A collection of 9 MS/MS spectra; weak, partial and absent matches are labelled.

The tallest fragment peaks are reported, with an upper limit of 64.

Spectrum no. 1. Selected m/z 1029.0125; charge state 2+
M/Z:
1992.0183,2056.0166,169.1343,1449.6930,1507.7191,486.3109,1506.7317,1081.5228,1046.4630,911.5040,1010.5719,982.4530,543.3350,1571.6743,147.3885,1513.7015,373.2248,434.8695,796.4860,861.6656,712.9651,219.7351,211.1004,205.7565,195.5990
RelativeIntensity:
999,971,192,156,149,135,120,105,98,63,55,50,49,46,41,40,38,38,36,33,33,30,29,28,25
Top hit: unknown

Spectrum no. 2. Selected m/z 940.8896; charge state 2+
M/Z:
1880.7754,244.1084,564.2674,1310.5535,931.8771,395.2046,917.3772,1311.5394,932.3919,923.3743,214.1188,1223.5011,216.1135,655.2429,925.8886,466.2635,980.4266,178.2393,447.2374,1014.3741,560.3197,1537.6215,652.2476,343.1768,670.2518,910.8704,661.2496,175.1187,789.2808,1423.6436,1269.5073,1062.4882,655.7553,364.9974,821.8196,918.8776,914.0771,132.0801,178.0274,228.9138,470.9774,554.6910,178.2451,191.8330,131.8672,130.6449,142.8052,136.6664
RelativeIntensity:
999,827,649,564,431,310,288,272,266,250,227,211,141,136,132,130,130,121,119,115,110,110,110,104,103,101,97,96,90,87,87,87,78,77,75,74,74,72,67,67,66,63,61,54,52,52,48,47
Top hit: unidentified

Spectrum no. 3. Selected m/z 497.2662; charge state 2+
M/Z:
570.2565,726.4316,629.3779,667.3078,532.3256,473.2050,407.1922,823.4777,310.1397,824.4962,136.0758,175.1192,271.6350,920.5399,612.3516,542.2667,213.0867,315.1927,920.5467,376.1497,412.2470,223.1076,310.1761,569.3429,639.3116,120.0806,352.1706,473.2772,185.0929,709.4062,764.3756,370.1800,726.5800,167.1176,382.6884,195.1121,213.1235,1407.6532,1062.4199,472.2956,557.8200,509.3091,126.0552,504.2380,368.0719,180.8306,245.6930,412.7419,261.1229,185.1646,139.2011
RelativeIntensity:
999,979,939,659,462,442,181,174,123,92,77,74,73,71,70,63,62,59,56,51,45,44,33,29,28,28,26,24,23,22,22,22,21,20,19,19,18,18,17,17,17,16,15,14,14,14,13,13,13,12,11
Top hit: no peptide assigned

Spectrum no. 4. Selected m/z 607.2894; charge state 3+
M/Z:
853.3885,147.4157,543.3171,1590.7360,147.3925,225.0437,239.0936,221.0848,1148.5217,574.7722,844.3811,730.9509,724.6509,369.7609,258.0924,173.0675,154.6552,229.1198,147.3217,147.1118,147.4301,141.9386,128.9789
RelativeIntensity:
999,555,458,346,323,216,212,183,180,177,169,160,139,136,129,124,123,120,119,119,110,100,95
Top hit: not identified

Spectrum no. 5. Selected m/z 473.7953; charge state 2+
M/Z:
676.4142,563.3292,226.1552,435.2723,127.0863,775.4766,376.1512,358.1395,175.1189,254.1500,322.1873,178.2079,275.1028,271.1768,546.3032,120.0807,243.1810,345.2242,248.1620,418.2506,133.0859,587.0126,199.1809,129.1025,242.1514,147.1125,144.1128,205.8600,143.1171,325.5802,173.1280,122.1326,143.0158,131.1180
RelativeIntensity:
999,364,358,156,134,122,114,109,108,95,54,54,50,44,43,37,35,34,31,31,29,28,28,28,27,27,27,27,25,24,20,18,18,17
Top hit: unidentified

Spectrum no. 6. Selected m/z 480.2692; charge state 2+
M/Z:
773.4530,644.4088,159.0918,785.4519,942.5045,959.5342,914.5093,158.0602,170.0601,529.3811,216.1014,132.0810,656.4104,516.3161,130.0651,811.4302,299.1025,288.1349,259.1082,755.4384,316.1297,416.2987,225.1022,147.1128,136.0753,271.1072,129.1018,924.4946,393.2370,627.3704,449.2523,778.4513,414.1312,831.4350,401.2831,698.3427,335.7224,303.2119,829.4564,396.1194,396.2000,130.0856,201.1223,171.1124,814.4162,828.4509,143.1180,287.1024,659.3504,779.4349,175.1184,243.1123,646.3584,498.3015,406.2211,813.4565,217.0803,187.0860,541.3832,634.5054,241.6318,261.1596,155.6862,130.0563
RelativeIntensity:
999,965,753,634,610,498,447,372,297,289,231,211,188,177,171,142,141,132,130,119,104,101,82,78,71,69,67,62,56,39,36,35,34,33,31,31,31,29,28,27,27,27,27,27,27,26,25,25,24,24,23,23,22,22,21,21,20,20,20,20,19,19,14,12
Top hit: WEDILRK
Confidence: almost certain
Interpreted peaks:
773.45: y6
644.41: y5
159.09: imm(W)
959.53: precursor
529.38: y4
288.13: a2
755.44: y6-H2O
316.13: b2
416.30: y3
147.11: y1
129.10: y1-H2O
303.21: y2
130.09: y1-NH3
498.30: internal-DILR

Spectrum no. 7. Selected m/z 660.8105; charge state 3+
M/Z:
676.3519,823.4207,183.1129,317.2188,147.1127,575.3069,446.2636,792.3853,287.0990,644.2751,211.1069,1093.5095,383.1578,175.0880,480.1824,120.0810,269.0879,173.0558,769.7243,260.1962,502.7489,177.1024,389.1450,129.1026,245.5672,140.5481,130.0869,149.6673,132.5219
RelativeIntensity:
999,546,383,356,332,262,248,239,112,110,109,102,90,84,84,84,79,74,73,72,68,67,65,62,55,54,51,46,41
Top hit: unknown

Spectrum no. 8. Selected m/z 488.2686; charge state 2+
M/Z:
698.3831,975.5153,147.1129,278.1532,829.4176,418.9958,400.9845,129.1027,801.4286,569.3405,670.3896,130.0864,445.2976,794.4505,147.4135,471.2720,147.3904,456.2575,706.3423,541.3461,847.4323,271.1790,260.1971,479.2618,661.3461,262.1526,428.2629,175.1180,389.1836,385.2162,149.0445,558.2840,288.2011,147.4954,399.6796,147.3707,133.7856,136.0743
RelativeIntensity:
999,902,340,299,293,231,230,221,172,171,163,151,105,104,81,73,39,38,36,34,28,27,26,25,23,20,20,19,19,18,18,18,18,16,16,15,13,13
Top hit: LRDALEMK
Confidence: highly likely
Interpreted peaks:
698.38: b6
147.11: y1
278.15: y2
829.42: b7
129.10: y1-H2O
801.43: a7
569.34: b5
670.39: a6
130.09: y1-NH3
456.26: b4
706.34: y6
541.35: a5
479.26: precursor-H2O²⁺
428.26: a4
389.18: y3-H2O
385.22: b3

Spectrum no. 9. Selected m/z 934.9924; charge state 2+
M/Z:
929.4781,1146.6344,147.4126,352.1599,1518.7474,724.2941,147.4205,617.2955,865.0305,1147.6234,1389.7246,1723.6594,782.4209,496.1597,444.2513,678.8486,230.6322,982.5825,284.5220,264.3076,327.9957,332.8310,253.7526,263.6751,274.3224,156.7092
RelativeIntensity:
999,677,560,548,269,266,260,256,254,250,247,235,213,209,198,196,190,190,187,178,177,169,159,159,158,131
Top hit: not identified

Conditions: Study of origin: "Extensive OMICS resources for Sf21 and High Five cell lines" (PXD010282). Species listed for the study: Spodoptera frugiperda and Trichoplusia ni. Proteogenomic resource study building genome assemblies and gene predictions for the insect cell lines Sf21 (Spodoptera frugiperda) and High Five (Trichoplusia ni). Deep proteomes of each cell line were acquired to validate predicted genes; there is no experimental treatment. The peptides come from proteins digested with trypsin. Peaks come from MaxQuant's processed lists, in which most multiply charged fragments are given as 1+.